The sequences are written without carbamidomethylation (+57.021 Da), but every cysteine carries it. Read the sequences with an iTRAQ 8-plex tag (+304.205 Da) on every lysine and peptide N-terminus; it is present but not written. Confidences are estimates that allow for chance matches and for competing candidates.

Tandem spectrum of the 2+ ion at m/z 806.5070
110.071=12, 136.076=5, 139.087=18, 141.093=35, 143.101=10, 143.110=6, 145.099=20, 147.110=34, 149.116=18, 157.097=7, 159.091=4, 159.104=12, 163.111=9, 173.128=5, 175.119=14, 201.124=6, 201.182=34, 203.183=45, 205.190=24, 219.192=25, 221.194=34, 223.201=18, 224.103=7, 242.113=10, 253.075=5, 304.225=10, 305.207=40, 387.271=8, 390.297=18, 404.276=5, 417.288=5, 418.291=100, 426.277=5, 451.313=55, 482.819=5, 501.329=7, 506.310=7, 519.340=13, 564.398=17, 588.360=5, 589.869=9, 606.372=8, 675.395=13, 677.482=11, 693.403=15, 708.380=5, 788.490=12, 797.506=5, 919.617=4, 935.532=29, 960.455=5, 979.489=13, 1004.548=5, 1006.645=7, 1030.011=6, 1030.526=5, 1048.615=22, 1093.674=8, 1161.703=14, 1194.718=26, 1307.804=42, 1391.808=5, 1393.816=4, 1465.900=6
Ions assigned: y1 +K (451.313), y2 +L (564.398), y3 +L (677.482), y5 +IE (919.617), y6 +S (1006.645), y7 +S (1093.674), y8 +T (1194.718), b1 +I (418.291), b2 +T (519.340), b3 +S (606.372), b4 +S (693.403), b6 +IE (935.532), b7 +L (1048.615), b8 +L (1161.703), b2-H2O (501.329), b3-H2O (588.360), b4-H2O (675.395), b5-H2O (788.490), a1 (390.297), precursor-H2O++ (797.506)
Assignment: ITSSIELLK - 0.99
Precursor error: -4.6 ppm; Intensity explained: 39%; Cleavages seen: 7 of 8; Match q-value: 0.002; Order not fixed by the main ion series: I5-E6

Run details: The sample analysed here came from Penaeus vannamei. The digesting enzyme was trypsin. The instrument used was Q Exactive HF.